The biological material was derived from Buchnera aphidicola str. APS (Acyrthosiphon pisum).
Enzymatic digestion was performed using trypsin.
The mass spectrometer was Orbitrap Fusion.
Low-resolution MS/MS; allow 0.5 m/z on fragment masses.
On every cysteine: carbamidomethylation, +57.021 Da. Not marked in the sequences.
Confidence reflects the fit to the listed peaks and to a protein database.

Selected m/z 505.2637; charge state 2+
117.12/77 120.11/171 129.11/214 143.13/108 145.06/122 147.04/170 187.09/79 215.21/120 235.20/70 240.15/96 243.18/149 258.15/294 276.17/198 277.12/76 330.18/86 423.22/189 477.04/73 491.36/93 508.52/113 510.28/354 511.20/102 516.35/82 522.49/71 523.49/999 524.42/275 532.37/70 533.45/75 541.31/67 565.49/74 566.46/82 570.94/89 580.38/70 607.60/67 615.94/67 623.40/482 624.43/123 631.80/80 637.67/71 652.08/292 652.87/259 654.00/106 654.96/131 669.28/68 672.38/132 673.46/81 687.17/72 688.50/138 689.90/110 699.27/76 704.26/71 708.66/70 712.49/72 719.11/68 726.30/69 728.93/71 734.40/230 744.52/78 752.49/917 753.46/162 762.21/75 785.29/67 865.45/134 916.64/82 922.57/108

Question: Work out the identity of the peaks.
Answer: 752.49 = y6, 623.40 = y5, 510.28 = y4, 258.15 = b3, 734.40 = b7, 129.11 = y1-H2O, 276.17 = y2, 423.22 = y3, 120.11 = immonium F, 147.04 = y1, 753.46 = y6 isotope, 865.45 = y7, 624.43 = y5 isotope, 145.06 = b2, 922.57 = y8, 511.20 = y4 isotope, 240.15 = b3-H2O, 117.12 = a2

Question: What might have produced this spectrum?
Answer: SGIELSFEK
Certainty: 99%
Not ruled out: none

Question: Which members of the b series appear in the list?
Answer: b2, b3 and b7.

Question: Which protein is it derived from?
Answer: Ketol-acid reductoisomerase (NADP(+)) (ilvC, P57655), residues 366 to 374.